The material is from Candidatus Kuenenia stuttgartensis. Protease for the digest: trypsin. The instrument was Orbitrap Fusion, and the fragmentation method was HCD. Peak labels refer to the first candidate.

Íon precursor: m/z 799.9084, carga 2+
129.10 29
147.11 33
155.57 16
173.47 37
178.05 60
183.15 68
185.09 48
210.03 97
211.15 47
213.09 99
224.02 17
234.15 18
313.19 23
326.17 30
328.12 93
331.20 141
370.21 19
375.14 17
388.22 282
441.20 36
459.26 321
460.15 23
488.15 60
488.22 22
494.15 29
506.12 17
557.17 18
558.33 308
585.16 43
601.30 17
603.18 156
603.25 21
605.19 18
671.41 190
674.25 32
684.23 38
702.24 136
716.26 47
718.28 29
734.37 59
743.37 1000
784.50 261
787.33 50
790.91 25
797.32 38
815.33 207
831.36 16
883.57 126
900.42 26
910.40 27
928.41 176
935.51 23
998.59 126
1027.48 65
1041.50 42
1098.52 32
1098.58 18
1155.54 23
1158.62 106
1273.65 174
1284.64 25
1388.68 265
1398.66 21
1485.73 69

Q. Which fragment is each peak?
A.
  129.10 y1-H2O
  147.11 y1
  183.15 a2
  185.09 internal PS
  211.15 b2
  213.09 internal PD
  234.15 y2
  313.19 y3-H2O
  326.17 b3
  328.12 internal PDD
  331.20 y3
  370.21 y4-H2O
  375.14 internal C[Carbamidomethyl]DV
  388.22 y4
  441.20 b4
  459.26 y5
  488.15 internal PDDC[Carbamidomethyl]
  488.22 internal C[Carbamidomethyl]DVL
  506.12 internal DDC[Carbamidomethyl]D
  558.33 y6
  603.18 internal PDDC[Carbamidomethyl]D
  671.41 y7
  702.24 internal PDDC[Carbamidomethyl]DV
  716.26 b6
  734.37 y14-H2O 2+
  743.37 y14 2+
  784.50 y8
  787.33 a7
  790.91 precursor-H2O 2+
  797.32 b7-H2O
  815.33 b7
  883.57 y9
  900.42 a8
  910.40 b8-H2O
  928.41 b8
  998.59 y10
  1041.50 b9
  1158.62 y11
  1273.65 y12
  1388.68 y13
  1485.73 y14

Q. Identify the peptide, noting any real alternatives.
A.
* IPDDC[Carbamidomethyl]DVLIVAGPSK (very strong, 99%)